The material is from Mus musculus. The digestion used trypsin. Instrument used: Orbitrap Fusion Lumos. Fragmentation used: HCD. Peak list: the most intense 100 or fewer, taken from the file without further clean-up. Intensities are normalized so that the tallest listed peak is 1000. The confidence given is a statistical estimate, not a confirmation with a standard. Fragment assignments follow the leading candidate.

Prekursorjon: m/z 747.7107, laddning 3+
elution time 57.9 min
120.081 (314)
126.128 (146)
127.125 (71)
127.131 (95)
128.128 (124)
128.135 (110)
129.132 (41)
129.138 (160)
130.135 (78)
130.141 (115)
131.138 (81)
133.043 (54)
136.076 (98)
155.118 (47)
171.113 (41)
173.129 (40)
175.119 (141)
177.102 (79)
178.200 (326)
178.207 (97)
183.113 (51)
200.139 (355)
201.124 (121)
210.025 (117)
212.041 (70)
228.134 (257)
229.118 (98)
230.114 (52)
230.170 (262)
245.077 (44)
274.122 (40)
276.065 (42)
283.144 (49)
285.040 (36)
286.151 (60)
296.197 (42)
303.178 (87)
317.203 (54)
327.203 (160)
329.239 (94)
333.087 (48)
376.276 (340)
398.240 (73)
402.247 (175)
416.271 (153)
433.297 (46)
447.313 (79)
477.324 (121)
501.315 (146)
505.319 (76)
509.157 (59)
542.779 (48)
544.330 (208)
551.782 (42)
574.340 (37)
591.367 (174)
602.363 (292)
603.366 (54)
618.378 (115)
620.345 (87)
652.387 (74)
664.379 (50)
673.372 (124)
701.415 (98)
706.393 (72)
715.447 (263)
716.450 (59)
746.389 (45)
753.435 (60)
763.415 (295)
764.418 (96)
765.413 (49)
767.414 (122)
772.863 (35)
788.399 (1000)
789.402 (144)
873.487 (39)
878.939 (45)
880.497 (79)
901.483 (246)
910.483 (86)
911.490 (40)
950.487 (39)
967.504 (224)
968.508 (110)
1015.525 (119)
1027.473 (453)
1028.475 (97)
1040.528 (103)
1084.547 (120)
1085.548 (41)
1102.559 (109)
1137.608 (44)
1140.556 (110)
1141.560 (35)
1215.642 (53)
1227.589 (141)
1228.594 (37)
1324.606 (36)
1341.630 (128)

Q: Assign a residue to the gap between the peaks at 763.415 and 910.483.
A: The observed gap, 147.068, agrees with the residue mass of phenylalanine (F), 147.068.

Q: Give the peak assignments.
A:
120.081	Imm-F
126.128	reporter ion
127.125	reporter ion
127.131	reporter ion
128.128	reporter ion
128.135	reporter ion
129.132	reporter ion
129.138	reporter ion
130.135	reporter ion
130.141	reporter ion
131.138	reporter ion
133.043	Imm-C(cam)
200.139	a(2)
228.134	b(2)
230.170	tag ion
327.203	b(3)
333.087	int C(cam)DG
376.276	y(1)
398.240	b(4)
477.324	y(2)
574.340	y(3)-NH3
591.367	y(3)
664.379	b(8)-H2O
706.393	y(4)
763.415	y(5)
764.418	y(5) 13C
910.483	y(6)
911.490	y(6) 13C
950.487	y(7)-NH3
967.504	y(7)
968.508	y(7) 13C
1137.608	y(9)

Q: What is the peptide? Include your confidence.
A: NIVAVGAGFC(cam)DGLGFGDNTK(tmt) (confidence 0.99)

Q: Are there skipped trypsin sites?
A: Zero missed sites.